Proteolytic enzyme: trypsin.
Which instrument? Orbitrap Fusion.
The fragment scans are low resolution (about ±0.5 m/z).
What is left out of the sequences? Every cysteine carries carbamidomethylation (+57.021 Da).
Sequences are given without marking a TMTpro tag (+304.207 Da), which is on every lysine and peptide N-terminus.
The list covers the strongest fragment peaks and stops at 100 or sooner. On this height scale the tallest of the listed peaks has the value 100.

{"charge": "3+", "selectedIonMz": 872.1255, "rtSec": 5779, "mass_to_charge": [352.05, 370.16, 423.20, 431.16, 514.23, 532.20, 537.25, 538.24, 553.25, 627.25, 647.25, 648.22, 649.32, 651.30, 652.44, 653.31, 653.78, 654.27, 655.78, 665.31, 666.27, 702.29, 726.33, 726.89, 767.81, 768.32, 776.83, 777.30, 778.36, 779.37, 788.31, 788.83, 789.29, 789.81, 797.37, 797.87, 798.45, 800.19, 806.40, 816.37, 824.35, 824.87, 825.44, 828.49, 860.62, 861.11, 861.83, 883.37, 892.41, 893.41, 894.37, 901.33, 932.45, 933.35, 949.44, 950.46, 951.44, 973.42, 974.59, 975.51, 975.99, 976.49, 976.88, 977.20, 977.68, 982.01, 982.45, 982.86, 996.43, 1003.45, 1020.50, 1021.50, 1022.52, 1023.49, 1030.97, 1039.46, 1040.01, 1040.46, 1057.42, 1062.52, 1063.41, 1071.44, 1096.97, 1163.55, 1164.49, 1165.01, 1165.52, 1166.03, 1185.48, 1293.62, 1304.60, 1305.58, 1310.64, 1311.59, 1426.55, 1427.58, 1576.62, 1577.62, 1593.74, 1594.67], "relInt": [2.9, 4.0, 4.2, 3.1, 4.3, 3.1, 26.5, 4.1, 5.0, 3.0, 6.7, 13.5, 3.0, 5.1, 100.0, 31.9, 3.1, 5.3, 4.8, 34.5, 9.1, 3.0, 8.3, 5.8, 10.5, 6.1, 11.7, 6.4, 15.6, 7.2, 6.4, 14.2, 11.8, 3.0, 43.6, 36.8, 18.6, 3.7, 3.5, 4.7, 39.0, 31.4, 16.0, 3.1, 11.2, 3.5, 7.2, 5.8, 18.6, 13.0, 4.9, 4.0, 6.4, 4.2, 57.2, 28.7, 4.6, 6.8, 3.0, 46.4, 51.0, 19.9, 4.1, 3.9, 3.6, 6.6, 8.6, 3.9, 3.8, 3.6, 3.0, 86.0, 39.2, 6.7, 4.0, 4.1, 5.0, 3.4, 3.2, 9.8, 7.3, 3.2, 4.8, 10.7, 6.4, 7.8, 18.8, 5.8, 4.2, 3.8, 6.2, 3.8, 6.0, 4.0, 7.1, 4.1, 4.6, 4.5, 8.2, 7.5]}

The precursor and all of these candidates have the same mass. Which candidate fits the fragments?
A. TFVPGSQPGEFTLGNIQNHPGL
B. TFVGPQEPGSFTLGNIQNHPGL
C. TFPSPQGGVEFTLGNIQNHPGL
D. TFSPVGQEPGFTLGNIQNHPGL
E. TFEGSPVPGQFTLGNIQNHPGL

Choose A, TFVPGSQPGEFTLGNIQNHPGL. Ion matches (b and y): 22 for A, 19 for B, 16 for C, 19 for D and 16 for E.

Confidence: secure, 99%
Ions assigned: 423.20 = y4 | 537.25 = y5 | 538.24 = y5 M+1 | 553.25 = b2 | 648.22 = y6-17 | 649.32 = y6-17 M+1 | 652.44 = b3 | 653.31 = b3 M+1 | 655.78 = y12^2 | 665.31 = y6 | 666.27 = y6 M+1 | 726.33 = b11^2 | 767.81 = b12-18^2 | 776.83 = b12^2 | 778.36 = y7 | 779.37 = y7 M+1 | 788.83 = y15-17^2 or y15-18^2 | 797.37 = y15^2 | 806.40 = b5 | 824.35 = b13-18^2 | 892.41 = y8 | 932.45 = y9-17 | 949.44 = y9 | 950.46 = y9 M+1 | 975.99 = b16^2 | 982.45 = y19^2 | 1021.50 = b7 | 1022.52 = b7 M+1 | 1039.46 = b17^2 | 1062.52 = y10 | 1063.41 = y10 M+1 | 1163.55 = y11 | 1164.49 = y11 M+1 | 1165.52 = b19^2 | 1293.62 = y12-17 | 1304.60 = b10 | 1305.58 = b10 M+1 | 1310.64 = y12 | 1311.59 = y12 M+1 | 1593.74 = y15 | 1594.67 = y15 M+1